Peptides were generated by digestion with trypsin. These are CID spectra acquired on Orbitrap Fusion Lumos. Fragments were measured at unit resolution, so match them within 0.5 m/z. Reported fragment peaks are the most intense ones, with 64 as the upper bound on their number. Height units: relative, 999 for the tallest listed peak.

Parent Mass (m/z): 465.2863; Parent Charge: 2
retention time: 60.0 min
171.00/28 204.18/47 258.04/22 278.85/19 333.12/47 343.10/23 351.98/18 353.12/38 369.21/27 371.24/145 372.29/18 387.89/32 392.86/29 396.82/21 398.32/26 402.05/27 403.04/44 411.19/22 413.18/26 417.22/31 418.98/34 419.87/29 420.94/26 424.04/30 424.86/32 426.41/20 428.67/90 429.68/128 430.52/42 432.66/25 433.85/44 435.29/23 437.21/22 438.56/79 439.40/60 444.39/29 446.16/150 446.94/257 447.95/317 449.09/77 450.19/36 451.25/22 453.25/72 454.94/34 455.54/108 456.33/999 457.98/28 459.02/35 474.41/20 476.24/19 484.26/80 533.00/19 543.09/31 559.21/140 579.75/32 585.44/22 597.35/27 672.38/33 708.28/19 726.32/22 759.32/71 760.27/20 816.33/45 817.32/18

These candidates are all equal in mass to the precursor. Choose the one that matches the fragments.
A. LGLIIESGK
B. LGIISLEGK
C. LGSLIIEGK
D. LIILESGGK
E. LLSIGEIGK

The answer is C. Tally of matched b and y ions: 8 for A, 11 for B, 13 for C, 5 for D and 6 for E.

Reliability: 99%
Peak identities: b2 171.00, y2 204.18, b3 258.04, y3 333.12, b4-H2O 353.12, b4 371.24, b4 iso1 372.29, y4 446.16, p-H2O 2+ 456.33, b5 484.26, y5 559.21, b6 597.35, y6 672.38, b7 726.32, y7 759.32, y7 iso1 760.27, y8 816.33, y8 iso1 817.32